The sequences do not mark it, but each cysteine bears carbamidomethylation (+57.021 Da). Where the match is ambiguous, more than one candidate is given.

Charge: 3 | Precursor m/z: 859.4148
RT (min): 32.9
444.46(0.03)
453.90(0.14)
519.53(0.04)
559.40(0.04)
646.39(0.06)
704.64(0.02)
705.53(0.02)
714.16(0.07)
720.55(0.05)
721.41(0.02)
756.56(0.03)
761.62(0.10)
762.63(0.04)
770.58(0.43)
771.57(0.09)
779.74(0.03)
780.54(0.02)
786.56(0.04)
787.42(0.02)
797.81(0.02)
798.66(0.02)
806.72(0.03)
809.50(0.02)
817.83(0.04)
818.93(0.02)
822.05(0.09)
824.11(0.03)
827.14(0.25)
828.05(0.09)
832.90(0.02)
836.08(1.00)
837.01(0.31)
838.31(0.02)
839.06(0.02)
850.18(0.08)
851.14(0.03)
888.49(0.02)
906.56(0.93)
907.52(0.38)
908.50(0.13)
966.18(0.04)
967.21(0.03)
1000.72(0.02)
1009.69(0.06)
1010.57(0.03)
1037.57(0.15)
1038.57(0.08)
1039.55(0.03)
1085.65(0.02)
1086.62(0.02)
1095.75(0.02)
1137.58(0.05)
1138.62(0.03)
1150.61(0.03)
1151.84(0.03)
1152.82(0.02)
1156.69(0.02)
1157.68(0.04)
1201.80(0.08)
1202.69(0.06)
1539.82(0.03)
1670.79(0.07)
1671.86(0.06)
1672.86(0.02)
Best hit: MTLEGAHVQAVCELMPYSN[Deamidated]GLVR (prob. 0.95)
Mods: deamidation on N19
Chemical formula: C110H178N30O35S3
Monoisotopic mass: 2575.2233 Da
Precursor error: -0.3 ppm
Intensity explained: 69%
Bond coverage: 9 of 22
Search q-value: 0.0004
Neutral mass: 2575.223 Da
Order taken from the database: M1-V11, C12-E13, G20-V22
Annotated peaks: 444.46 y4, 453.90 y8++, 559.40 y5, 646.39 y6, 720.55 y12++, 761.62 b14-H2O++ or y13-NH3++, 770.58 b14++, 809.50 y7, 827.14 b15-H2O++, 836.08 b15++, 888.49 y8-H2O, 906.56 y8, 907.52 y8 iso1, 966.18 b17++, 1009.69 b18++, 1037.57 y9, 1137.58 b11, 1138.62 b11 iso1, 1150.61 y10, 1201.80 b22++, 1539.82 b14, 1670.79 b15, 1671.86 b15 iso1

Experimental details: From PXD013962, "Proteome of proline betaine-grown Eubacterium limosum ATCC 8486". Organism(s): Eubacterium limosum. Sample details: strain: ATCC 8486; material: cells; medium: defined medium with 50 mM proline betaine; treatment: growth substrate proline betaine. The digesting enzyme was trypsin. Recorded on Orbitrap Fusion. Fragment m/z values are accurate only to about 0.5.